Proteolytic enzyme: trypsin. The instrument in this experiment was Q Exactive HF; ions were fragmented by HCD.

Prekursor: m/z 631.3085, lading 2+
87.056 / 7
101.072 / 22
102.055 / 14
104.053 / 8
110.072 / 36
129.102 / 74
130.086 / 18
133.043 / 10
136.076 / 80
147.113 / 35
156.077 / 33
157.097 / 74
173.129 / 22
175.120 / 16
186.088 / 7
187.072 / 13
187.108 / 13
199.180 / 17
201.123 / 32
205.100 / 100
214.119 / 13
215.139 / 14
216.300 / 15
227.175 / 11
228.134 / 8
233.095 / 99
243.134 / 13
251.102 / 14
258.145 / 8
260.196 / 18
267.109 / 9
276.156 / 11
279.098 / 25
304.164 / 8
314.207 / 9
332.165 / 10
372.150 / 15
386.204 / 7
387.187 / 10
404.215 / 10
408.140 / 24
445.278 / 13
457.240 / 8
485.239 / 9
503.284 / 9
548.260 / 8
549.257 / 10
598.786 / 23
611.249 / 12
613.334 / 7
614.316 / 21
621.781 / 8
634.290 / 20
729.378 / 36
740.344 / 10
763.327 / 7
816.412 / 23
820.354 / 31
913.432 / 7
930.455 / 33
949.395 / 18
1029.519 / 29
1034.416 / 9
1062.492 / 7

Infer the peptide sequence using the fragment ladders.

With a charge of 2+, the precursor at m/z 631.3085 amounts to 1260.602 Da as a neutral molecule.

y series, read from the C-terminus, starting from water plus a proton (19.018):
y1 147.113: +128.095 = K
y2 276.156: +129.043 = E
y3 404.215: +128.059 = Q
y4 503.284: +99.069 = V
y6 729.378: +226.094 = a gap that fits E + P (order open)
y7 816.412: +87.034 = S
y8 930.455: +114.043 = N
y9 1029.519: +99.064 = V
Whole peptide (MH+) minus the last y ion: 232.09 = a gap that fits M + T (order open)

The b-ion series, read from the N-terminus, with a start of 1.007 (one proton):
b2 233.095: +232.088 = a gap that fits M + T (order open)
b3 332.165: +99.070 = V

Combined: {232.088}VNS{226.094}VQEK. These steps give only the mass of each gap.

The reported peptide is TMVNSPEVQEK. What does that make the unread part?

The gap of 232.088 is TM, calculated 232.088.
The gap of 226.094 is PE, calculated 226.095.
Peptide mass: 1260.602 Da (calculated).

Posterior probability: 99%
What each peak is: 205.100 (a2) | 233.095 (b2) | 129.102 (y1-H2O) | 729.378 (y6) | 147.113 (y1) | 930.455 (y8) | 1029.519 (y9) | 816.412 (y7) | 101.072 (imm(Q)) | 614.316 (y5-H2O) | 130.086 (y1-NH3) | 102.055 (imm(E)) | 276.156 (y2) | 332.165 (b3) | 387.187 (y3-NH3) | 404.215 (y3) | 503.284 (y4) | 104.053 (imm(M)) | 258.145 (y2-H2O) | 913.432 (y8-NH3) | 87.056 (imm(N)) | 386.204 (y3-H2O)